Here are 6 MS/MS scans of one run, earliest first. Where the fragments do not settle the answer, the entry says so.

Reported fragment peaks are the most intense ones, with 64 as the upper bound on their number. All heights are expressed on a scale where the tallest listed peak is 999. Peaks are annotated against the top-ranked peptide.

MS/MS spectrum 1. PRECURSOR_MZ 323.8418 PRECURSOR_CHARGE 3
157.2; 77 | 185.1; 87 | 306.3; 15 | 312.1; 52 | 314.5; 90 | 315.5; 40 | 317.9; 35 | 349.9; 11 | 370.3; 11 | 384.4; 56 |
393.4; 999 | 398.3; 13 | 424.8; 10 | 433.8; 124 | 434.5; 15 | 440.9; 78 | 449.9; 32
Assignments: none made
Best hit: no reliable match

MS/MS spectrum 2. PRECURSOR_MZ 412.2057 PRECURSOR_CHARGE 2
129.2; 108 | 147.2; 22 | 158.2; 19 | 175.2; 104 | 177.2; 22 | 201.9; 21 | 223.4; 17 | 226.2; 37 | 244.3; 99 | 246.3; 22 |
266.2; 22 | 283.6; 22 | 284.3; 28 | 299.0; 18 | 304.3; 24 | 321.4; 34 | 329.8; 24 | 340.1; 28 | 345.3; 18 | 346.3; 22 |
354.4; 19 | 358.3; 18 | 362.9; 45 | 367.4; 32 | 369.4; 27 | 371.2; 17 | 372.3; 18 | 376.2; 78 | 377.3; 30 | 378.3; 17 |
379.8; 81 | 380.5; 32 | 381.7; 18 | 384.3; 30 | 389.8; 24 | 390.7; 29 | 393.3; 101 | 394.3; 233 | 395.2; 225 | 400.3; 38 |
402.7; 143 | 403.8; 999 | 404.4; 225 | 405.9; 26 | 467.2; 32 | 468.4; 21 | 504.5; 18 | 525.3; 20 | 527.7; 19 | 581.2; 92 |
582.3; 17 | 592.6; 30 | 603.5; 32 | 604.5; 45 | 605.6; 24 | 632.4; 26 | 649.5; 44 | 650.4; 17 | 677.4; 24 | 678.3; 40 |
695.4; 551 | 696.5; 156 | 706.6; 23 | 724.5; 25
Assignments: none made
Best hit: unknown

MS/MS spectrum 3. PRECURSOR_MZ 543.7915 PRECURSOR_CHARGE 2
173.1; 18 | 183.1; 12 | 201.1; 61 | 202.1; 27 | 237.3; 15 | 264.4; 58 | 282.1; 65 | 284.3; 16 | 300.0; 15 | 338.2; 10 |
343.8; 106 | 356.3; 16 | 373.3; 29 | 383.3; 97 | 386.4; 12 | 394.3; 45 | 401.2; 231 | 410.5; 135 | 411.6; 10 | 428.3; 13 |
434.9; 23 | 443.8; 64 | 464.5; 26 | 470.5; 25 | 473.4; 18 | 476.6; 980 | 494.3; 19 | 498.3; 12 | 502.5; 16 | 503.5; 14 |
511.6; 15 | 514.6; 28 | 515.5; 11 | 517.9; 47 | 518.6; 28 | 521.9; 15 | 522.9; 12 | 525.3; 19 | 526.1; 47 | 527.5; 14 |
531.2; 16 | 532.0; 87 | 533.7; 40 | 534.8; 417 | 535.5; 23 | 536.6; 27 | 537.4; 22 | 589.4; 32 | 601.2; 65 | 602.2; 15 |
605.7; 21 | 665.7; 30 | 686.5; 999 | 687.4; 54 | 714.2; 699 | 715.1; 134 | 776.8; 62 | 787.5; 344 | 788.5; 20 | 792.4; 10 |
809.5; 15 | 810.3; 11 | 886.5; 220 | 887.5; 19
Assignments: none made
Best hit: no confident match

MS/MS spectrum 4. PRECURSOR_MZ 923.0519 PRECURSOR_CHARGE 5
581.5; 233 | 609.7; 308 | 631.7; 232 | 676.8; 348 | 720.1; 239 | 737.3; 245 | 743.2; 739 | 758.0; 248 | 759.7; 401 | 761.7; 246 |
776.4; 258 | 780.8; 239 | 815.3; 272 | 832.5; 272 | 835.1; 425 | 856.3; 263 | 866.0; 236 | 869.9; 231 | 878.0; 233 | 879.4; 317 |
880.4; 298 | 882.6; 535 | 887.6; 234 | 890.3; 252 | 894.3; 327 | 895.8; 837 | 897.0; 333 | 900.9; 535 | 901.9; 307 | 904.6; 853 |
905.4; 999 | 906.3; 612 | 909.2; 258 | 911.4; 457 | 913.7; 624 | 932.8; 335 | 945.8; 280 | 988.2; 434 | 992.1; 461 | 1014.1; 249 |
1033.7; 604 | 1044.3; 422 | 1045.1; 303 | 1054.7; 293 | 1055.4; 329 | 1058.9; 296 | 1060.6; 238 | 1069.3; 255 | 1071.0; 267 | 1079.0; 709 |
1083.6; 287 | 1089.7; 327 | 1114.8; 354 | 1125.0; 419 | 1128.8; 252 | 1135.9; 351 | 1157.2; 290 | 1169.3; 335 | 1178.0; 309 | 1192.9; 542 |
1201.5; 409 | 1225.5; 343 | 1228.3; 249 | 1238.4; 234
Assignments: none made
Best hit: unidentified

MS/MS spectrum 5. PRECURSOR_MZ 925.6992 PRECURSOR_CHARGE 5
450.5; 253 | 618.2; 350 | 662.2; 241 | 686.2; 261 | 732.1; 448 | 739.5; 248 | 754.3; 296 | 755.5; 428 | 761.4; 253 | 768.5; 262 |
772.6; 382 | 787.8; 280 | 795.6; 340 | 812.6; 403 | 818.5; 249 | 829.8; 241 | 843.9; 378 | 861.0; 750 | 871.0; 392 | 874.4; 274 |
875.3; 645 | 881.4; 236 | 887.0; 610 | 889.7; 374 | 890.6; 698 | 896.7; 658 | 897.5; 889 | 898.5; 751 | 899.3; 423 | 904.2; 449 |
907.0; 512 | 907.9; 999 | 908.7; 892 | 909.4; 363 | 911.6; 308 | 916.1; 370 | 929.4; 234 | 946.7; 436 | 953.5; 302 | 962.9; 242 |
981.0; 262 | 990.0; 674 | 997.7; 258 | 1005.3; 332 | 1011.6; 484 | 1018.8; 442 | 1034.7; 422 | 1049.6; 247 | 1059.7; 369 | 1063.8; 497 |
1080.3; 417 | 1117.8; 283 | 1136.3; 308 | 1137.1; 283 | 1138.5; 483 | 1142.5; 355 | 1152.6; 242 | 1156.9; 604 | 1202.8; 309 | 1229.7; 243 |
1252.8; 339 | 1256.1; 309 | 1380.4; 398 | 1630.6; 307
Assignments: none made
Best hit: unknown

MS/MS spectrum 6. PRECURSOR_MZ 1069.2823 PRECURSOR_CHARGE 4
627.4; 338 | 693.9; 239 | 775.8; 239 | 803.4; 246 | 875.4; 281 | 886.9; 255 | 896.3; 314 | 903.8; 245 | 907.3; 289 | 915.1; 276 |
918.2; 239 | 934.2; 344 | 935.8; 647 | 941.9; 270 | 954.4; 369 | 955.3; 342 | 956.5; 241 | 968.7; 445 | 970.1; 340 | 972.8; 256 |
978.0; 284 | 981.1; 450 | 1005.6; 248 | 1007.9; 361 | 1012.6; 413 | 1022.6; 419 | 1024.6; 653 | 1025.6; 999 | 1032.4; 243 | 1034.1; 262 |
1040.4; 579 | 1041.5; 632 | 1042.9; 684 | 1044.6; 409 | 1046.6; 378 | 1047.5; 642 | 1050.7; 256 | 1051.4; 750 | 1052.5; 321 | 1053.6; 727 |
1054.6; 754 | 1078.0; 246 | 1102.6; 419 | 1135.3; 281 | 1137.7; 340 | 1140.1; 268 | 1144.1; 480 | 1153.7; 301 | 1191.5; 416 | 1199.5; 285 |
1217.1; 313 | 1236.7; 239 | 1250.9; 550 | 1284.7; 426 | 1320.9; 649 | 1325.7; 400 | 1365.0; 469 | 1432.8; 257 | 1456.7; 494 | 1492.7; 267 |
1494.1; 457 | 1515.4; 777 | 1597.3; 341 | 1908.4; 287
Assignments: none made
Best hit: none found

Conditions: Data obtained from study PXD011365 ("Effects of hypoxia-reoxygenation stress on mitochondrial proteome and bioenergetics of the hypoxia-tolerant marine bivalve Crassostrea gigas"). Sample organism: Magallana gigas. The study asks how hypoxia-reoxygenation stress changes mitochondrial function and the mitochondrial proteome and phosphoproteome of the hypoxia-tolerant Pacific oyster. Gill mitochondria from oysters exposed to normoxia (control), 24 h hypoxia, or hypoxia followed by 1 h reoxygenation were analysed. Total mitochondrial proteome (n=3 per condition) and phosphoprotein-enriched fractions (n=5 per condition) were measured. Sample details: material: gill mitochondria. Enzyme: trypsin. The experiment used CID for fragmentation. Fragment masses are of low resolution, good to about 0.5 m/z.